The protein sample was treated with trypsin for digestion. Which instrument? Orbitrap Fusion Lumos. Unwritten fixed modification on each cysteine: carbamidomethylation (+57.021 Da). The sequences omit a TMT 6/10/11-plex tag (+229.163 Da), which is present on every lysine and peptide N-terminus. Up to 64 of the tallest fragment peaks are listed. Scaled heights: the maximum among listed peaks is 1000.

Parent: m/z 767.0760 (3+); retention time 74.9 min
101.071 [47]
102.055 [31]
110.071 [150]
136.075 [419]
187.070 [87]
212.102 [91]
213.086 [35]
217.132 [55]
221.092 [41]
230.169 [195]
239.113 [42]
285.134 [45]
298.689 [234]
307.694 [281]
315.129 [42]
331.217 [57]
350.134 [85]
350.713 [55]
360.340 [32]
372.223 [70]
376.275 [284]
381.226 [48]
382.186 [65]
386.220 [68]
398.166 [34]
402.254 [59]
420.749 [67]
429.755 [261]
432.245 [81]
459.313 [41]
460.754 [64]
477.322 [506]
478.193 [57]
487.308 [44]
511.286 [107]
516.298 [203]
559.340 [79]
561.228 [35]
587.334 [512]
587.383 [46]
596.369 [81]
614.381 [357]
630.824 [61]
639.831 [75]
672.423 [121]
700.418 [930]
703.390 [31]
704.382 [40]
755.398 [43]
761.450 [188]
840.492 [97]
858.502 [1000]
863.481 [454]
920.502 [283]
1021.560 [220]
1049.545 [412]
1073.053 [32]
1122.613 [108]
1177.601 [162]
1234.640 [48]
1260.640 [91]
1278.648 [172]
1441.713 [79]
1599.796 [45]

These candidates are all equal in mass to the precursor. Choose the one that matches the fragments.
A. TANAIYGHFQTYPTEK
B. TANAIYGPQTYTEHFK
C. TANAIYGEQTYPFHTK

Result: C, TANAIYGEQTYPFHTK.

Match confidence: 99%
What each peak is: 858.502: y5+, 700.418: b5+, 587.334: b4+, 477.322: y2+, 863.481: b6+, 136.075: immonium Y, 1049.545: b8+, 614.381: y3+, 376.275: y1+, 920.502: b7+, 307.694: y3++, 429.755: y5++, 298.689: y3-H2O++, 1021.560: y6+, 516.298: b3+, 230.169: cleaved tag, 761.450: y4+, 1278.648: b10+, 1177.601: b9+, 110.071: immonium H, 672.423: a5+, 1122.613: y7+, 511.286: y6++, 840.492: y5-H2O+, 1260.640: b10-H2O+, 187.070: internal GE, 350.134: internal YGE, 596.369: y3-H2O+, 559.340: a4+, 1441.713: b11+, 372.223: y4-H2O++, 420.749: y5-H2O++, 382.186: internal PFH, 402.254: b2+, 478.193: internal YGEQ, 331.217: b1+, 381.226: y4++, 101.071: immonium Q, 285.134: internal FH, 1599.796: y11+, 239.113: internal HT, 315.129: internal GEQ, 221.092: internal YG, 459.313: y2-H2O+, 102.055: immonium E